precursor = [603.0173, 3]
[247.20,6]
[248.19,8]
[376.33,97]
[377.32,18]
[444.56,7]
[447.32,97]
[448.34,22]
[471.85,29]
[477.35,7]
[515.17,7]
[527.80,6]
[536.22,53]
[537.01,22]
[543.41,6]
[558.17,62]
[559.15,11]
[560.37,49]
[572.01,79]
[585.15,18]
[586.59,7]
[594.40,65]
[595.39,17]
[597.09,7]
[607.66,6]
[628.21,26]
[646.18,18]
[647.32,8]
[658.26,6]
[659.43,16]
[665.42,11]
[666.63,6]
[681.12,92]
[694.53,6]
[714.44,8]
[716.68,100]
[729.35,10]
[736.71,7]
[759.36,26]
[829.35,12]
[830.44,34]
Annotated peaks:
376.33,y1 +K[TMT6plex]
447.32,y2 +A
594.40,y3 +F
665.42,y4 +A
543.41,b3 +[TMT6plex]-TIV
714.44,b5 +GN
829.35,b6 +D
471.85,b7++ +I
536.22,b8++ +E
572.01,b9++ +A
681.12,b11++ +AF
716.68,b12++ +A
597.09,p-H2O+++
377.32,y1 isotope
448.34,y2 isotope
595.39,y3 isotope
Call: [TMT6plex]-TIVGNDIEAAFAK[TMT6plex] (0.99)
Mods: a TMT 6/10/11-plex tag on the N-terminus and a TMT 6/10/11-plex tag on K13 | Elemental formula: C76[13C]8H137N17[15N]2O24 | Precursor mass error: +0.4 ppm | Intensity explained: 65% | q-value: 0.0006 | Protein: Uncharacterized protein (PAPYR_5674, A0ABQ8UP38) | Residues: 699-711 | Taxon: Paratrimastix pyriformis | Neutral mass: 1806.030 Da | Order taken from the database: T1-V3, G4-N5

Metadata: The sample was obtained from Paratrimastix pyriformis. The sample: material: cells; tmt channels: differential centrifugation subcellular fractions (LOPIT). The protease here was trypsin. Instrument: Orbitrap Fusion; fragmentation: CID. Expect fragment mass errors of up to 0.5 m/z.